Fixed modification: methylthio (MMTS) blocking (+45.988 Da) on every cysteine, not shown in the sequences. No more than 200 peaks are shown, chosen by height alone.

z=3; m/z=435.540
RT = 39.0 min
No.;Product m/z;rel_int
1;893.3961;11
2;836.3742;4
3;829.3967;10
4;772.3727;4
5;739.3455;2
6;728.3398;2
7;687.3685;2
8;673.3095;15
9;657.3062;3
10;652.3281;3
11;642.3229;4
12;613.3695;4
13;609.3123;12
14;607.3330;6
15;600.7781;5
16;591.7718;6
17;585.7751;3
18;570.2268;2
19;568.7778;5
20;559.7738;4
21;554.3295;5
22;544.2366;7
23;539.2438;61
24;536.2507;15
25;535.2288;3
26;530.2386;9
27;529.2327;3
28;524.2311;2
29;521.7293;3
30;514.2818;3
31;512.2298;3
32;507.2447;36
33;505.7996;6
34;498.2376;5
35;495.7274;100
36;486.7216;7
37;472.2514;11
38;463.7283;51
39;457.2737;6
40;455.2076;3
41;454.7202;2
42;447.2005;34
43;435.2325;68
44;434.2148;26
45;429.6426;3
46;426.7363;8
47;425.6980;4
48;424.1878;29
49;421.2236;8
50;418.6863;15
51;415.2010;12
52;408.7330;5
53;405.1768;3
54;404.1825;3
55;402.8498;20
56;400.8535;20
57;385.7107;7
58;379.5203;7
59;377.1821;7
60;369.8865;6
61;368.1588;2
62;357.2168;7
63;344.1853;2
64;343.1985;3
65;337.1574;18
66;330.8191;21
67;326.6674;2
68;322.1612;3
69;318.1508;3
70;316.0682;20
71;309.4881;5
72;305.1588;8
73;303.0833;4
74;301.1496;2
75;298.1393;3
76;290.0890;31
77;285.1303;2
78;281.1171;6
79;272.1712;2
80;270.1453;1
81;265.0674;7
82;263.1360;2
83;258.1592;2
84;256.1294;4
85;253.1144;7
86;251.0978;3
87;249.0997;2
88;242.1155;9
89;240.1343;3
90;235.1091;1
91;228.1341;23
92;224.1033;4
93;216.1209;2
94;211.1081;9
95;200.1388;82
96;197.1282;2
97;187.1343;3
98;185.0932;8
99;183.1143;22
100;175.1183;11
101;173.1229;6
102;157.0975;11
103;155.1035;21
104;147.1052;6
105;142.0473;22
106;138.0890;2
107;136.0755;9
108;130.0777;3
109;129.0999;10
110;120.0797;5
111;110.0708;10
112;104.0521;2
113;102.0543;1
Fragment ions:
y1 +R	175.1183
y3 +VM[Oxidation]	421.2236
y4 +D	536.2507
y5 +H	673.3095
y5^2	337.1574
y6 +Y	836.3742
y6^2	418.6863
y7 +G	893.3961
y7^2	447.2005
y8^2 +P	495.7274
y8^3	330.8191
y9^2 +S	539.2438
b2 +NL	228.1341
y4-64	472.2514
y5-64	609.3123
y5-64^2	305.1588
y6-64	772.3727
y7-64	829.3967
y7-64^2	415.2010
y8-64^2	463.7283
y8-18^2	486.7216
y9-64^2	507.2447
y9-18^2	530.2386
b2-17	211.1081
b3-17	298.1393
a2	200.1388
SP-28 internal	157.0975
SP internal	185.0932
SPG-18 internal	224.1033
SPG internal	242.1155
SPGY internal	405.1768
PGYH internal	455.2076
M immonium	104.0521
H immonium	110.0708
Y immonium	136.0755
Call: NLSPGYHDVM[Oxidation]R, 99%
Molecular formula: C55H85N17O18S
Theoretical neutral mass: 1303.5979 Da
Backbone bonds with an ion: 8 of 10

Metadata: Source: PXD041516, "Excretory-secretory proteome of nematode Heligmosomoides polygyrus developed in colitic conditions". This one is from Heligmosomoides polygyrus bakeri. Recorded for this sample: material: excretory-secretory products; time: L4 stage (6 days post infection). For digestion, trypsin was used. Instrument: LTQ Orbitrap Elite.